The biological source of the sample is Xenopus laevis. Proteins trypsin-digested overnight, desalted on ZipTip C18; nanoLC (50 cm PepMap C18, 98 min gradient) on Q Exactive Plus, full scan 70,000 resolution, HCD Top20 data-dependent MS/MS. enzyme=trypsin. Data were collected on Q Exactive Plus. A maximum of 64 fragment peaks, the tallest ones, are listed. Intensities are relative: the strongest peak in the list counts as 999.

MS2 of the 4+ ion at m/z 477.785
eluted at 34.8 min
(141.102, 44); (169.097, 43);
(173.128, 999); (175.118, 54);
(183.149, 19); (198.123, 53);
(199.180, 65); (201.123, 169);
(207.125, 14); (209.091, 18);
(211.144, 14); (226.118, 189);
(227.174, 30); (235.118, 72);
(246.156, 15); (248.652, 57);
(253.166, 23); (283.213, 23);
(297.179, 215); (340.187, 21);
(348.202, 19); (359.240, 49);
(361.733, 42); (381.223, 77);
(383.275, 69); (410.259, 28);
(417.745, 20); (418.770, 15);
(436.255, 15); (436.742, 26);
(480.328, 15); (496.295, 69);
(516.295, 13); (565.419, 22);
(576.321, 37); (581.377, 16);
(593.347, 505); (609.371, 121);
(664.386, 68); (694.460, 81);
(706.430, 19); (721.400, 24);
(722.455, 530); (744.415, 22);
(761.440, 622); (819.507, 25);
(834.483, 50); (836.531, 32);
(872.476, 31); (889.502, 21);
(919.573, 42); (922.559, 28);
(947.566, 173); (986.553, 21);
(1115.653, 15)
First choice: SIIIRPLEPQPAPHLAR
Confidence: very strong
Also possible: none close
Calculated mass: 1907.1105 Da
Intensity explained: 74%
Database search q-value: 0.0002
Fragment ions:
PA-CO internal	141.102
PA internal	169.097
a2	173.128
y1	175.118
PL-CO internal	183.149
PQ-CO internal	198.123
II-CO internal	199.180
b2	201.123
PH-CO internal	207.125
PL internal	211.144
PQ internal	226.118
II internal	227.174
PH internal	235.118
y2	246.156
y4^2	248.652
y5^2	297.179
PLE internal	340.187
PHL internal	348.202
y3	359.240
y7^2	381.223
IIR internal	383.275
y8-NH3^2	436.742
IIRP internal	480.328
y4	496.295
PAPHL internal	516.295
y5-NH3	576.321
y5	593.347
y6	664.386
y7-NH3	744.415
y7	761.440
y8-NH3	872.476
y8	889.502
b8	922.559
y9	986.553